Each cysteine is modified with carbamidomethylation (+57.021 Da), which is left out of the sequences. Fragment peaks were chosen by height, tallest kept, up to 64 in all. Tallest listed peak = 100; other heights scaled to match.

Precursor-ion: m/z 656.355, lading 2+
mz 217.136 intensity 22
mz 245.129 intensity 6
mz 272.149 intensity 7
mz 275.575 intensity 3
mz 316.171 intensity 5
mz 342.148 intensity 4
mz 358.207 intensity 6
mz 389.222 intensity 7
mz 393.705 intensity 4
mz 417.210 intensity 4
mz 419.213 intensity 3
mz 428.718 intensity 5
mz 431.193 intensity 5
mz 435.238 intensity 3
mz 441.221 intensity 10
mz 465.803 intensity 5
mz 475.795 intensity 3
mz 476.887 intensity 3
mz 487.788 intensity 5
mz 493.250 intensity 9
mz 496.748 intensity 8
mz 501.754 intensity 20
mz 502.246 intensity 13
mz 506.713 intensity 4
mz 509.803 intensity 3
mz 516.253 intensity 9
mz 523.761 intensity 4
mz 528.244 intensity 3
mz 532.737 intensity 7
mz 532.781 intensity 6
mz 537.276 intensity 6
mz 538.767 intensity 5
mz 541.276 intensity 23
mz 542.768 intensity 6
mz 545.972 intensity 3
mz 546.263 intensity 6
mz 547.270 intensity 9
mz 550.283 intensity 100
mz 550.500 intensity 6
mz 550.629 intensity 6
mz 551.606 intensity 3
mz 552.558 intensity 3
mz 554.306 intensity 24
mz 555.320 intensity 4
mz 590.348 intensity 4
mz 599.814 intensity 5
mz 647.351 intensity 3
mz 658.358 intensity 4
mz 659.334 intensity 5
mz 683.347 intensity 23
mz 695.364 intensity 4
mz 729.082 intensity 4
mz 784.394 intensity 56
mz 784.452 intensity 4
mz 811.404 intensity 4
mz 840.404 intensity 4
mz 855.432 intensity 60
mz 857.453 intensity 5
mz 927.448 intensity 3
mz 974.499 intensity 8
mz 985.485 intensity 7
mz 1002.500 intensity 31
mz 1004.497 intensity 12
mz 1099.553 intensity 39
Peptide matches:
1. LVPFATELHER - 99%
Mods: none
Calculated mass: 1310.6983 Da
Matched intensity: 60%
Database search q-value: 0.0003
Taxon: Ovis aries
Measured neutral mass: 1310.695 Da
Order not fixed by the main ion series: H9-R11
Labelled peaks: 441.221: y3; 554.306: y4; 683.347: y5; 784.394: y6; 855.432: y7; 1002.500: y8; 501.754: y8++; 1099.553: y9; 550.283: y9++; 599.814: y10++; 537.276: y4-NH3; 419.213: y7-H2O++; 541.276: y9-H2O++; 647.351: precursor-H2O++; 245.129: int. PF; 417.210: int. PFAT

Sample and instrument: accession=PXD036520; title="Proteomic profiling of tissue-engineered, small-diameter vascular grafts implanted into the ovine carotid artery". Sample origin: Ovis aries. Cleavage enzyme: trypsin. Data were collected on timsTOF Pro.